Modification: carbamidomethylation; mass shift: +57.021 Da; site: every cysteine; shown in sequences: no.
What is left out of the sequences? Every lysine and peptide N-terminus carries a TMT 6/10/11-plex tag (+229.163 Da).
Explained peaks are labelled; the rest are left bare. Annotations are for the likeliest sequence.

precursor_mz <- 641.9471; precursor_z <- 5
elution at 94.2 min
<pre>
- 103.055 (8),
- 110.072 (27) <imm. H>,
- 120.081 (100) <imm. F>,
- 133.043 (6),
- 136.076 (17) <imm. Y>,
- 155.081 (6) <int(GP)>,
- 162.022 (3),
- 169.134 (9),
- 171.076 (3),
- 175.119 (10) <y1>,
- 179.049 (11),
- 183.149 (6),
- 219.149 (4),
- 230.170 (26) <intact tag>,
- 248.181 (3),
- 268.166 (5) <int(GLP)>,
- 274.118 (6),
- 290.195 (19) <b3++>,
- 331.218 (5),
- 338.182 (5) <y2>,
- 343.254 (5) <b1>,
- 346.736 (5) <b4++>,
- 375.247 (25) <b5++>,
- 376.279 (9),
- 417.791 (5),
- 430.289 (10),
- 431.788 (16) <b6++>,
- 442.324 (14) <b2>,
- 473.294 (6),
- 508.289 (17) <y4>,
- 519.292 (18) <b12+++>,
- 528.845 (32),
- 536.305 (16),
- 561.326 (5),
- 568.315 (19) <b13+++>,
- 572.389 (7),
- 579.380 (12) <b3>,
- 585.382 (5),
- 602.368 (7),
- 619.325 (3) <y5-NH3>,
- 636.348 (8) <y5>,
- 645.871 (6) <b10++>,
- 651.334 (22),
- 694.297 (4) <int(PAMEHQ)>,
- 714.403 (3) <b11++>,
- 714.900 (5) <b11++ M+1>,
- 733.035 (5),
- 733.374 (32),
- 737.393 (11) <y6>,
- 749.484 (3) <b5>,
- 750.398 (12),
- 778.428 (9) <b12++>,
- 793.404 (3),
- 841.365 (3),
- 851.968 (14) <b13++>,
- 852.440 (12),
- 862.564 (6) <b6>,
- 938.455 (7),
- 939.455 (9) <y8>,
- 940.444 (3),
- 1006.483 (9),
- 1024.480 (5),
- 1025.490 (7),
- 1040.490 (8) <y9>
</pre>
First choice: LVHLGLPAMEHQFPLGPVTSDTQGLYR (confident)
Mods: only the fixed ones
Formula: C143[13C]4H230N37[15N]O40S
Protein match: Ig-like domain-containing protein (A1BG, A0ABI8APP3)
Species: Felis catus
Observed mass: 3204.699 Da

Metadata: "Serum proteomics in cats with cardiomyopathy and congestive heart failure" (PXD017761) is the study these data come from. Organism: Felis catus. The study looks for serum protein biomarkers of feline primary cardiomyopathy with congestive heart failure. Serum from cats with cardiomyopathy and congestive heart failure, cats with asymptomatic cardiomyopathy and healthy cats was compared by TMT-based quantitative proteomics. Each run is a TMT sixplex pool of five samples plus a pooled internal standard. Sample details: material: serum. Digestion of the proteins employed trypsin. Which instrument? Q Exactive.